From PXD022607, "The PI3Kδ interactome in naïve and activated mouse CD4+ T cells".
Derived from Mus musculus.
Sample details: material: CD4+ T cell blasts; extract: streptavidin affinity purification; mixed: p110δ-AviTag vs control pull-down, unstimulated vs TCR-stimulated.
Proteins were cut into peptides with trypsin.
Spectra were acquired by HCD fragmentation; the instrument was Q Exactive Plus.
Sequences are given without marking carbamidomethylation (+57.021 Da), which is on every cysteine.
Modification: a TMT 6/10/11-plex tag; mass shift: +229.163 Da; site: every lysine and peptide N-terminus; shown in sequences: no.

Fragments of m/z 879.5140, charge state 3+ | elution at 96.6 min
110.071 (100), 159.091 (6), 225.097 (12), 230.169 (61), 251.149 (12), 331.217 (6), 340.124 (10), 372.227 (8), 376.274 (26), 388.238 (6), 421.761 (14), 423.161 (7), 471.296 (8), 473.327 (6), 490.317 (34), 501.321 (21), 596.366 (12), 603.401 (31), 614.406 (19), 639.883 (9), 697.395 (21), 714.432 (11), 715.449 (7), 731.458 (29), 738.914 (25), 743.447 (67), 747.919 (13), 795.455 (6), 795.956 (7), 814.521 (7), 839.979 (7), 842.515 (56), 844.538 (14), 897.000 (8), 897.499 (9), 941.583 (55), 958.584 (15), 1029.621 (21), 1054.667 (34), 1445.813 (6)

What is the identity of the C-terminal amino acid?
Lysine (K)

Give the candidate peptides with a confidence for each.
TGLIEVVLHSDTIANIQLNK
P(correct): 99%

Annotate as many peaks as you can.
| m/z | ion |
|---|---|
| 110.071 | Imm-H |
| 225.097 | internal HS |
| 230.169 | intact tag |
| 251.149 | internal LH |
| 331.217 | b1 |
| 340.124 | internal HSD |
| 376.274 | y1 |
| 388.238 | b2 |
| 473.327 | a3 |
| 490.317 | y2 |
| 501.321 | b3 |
| 596.366 | b9++ |
| 603.401 | y3 |
| 614.406 | b4 |
| 639.883 | b10++ |
| 697.395 | b11++ |
| 714.432 | y4-NH3 |
| 715.449 | a5 |
| 731.458 | y4 |
| 738.914 | b12-H2O++ |
| 743.447 | b5 |
| 747.919 | b12++ |
| 795.455 | b13-H2O++ |
| 795.956 | b13-H2O++ 13C |
| 814.521 | a6 |
| 839.979 | b14++ |
| 842.515 | b6 |
| 844.538 | y5 |
| 897.000 | b15++ |
| 897.499 | b15++ 13C |
| 941.583 | b7 |
| 958.584 | y6 |
| 1029.621 | y7 |
| 1054.667 | b8 |
| 1445.813 | y11 |

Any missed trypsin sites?
Count: 0.

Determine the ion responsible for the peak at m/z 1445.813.
mz=1445.813; ion=y11; description=the last 11 residues (SDTIANIQLNK), charge 1+

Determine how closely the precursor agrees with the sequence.
Against the calculated m/z of 879.5178, the error is -4.3 ppm.

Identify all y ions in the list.
y1, y2, y3, y4, y5, y6, y7 and y11.